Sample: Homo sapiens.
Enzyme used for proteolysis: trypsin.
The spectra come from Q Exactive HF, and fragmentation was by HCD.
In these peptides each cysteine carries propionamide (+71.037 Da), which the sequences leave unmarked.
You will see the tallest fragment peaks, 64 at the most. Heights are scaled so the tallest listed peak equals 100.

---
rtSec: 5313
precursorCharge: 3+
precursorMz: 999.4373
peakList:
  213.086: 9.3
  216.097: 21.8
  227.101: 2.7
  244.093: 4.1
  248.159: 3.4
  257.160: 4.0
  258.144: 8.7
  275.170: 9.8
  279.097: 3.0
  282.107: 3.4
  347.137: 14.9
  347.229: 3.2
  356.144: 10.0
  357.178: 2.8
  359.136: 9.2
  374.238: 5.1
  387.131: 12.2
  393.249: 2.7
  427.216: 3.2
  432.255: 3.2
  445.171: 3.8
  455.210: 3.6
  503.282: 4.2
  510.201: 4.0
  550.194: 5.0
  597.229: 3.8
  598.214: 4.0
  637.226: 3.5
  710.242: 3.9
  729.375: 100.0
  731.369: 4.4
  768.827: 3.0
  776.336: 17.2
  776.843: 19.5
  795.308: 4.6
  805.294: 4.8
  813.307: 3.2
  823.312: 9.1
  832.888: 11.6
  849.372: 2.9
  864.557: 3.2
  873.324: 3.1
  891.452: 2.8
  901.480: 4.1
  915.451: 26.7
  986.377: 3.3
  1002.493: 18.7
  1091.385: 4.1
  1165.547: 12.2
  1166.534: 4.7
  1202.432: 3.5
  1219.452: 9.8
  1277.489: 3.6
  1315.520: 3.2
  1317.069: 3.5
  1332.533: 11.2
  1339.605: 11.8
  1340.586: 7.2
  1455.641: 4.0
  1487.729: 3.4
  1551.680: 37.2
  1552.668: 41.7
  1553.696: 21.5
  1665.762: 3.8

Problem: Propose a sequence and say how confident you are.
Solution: SQMYSTDYDQILPDCYSWPEEVQK
Certainty: 99%

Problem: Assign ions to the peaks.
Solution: internal PD = 213.086 | b2 = 216.097 | internal PE = 227.101 | internal DQ = 244.093 | y2-18 = 257.160 | y2-17 = 258.144 | y2 = 275.170 | internal DY = 279.097 | b3 = 347.137 | internal PEE = 356.144 | internal DQI = 357.178 | y3 = 374.238 | internal PDC = 387.131 | internal PEEV = 455.210 | y4 = 503.282 | b4 = 510.201 | internal PDCY = 550.194 | b5 = 597.229 | internal PDCYS = 637.226 | y6 = 729.375 | y12^2 = 776.336 | y12^2 isotope = 776.843 | b7-18 = 795.308 | b7 = 813.307 | y13^2 = 832.888 | y7 = 915.451 | y8 = 1002.493 | b9 = 1091.385 | y9 = 1165.547 | b10-17 = 1202.432 | b10 = 1219.452 | b11-17 = 1315.520 | y21-17^2 = 1317.069 | b11 = 1332.533 | y10 = 1339.605 | y12 = 1551.680

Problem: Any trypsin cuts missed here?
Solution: Zero missed sites.

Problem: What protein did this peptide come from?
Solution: NADP-dependent malic enzyme (ME1, P48163), residues 542 to 565.